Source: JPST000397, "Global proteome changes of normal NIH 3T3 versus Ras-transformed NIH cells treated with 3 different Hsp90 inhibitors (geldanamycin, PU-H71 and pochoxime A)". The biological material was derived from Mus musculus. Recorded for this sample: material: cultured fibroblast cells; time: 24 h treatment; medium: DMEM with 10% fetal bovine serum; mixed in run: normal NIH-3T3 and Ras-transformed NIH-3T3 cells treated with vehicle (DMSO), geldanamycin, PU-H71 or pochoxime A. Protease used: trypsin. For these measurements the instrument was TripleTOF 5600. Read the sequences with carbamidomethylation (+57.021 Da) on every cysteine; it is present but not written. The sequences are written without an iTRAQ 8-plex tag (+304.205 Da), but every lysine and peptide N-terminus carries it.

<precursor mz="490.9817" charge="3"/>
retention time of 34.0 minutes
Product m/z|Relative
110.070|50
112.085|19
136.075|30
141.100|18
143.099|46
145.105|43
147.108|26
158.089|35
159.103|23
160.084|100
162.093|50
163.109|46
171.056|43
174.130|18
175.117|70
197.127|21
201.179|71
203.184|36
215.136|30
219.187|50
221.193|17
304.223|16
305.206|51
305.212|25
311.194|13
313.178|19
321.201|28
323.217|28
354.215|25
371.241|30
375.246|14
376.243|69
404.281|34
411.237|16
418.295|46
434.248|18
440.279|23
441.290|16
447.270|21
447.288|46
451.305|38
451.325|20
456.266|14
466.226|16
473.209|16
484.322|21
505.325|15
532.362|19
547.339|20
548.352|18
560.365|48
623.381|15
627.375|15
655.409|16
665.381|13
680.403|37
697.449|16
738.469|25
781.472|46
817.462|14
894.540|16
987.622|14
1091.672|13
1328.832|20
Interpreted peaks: 175.117 is y(1) | 371.241 is y(3) | 484.322 is y(4) | 697.449 is y(6) | 548.352 is y(10)^2 | 376.243 is b(1) | 447.288 is b(2) | 560.365 is b(3) | 987.622 is b(7) | 354.215 is y(3)-17 | 781.472 is y(7)-17 | 894.540 is y(8)-17 | 305.212 is whole tag
Sequence: AALLTGRLPVR [99%]
Mods: only the fixed ones; Chemical formula: C59[13C]7H119N20[15N]O16; Precursor error: -7.9 ppm; Bond coverage: 7 of 10; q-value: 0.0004; Protein's organism: Mus musculus